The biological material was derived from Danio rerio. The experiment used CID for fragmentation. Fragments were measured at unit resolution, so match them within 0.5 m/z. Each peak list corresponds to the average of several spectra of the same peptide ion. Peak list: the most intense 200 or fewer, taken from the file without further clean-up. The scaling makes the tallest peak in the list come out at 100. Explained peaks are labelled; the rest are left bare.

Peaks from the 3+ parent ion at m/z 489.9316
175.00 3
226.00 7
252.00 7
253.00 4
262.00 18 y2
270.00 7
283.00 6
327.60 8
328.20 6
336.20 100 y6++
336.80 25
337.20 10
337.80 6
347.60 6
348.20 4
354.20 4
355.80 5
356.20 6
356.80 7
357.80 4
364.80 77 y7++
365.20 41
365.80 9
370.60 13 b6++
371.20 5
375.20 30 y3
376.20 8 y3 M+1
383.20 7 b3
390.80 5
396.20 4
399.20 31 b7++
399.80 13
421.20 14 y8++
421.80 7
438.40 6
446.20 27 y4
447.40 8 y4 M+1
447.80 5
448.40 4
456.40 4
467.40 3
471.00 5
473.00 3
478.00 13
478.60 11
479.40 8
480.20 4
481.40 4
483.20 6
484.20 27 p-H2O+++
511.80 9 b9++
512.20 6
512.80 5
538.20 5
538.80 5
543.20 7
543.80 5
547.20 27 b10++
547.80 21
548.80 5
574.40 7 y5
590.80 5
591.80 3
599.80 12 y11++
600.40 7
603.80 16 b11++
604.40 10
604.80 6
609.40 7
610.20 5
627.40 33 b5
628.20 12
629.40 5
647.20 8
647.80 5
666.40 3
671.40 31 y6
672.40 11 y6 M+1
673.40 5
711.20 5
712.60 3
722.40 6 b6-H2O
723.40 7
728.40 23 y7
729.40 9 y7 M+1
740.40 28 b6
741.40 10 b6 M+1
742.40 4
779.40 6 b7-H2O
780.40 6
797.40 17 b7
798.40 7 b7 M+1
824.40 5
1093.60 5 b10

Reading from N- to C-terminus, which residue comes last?
R, arginine.

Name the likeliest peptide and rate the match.
(ac)-LNIDEIGPQALSR (99%)

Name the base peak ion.
Ion: y6++. m/z: 336.20. Corresponds to the last 6 residues (PQALSR), charge 2+.

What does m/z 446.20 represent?
The ion observed at m/z 446.20 is y4. It represents the last 4 residues (ALSR), charge 1+.

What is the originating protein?
Hemoglobin subunit beta-1 (ba1, Q90486), residues 19 to 31 (not unique: other genes encoding it, 1).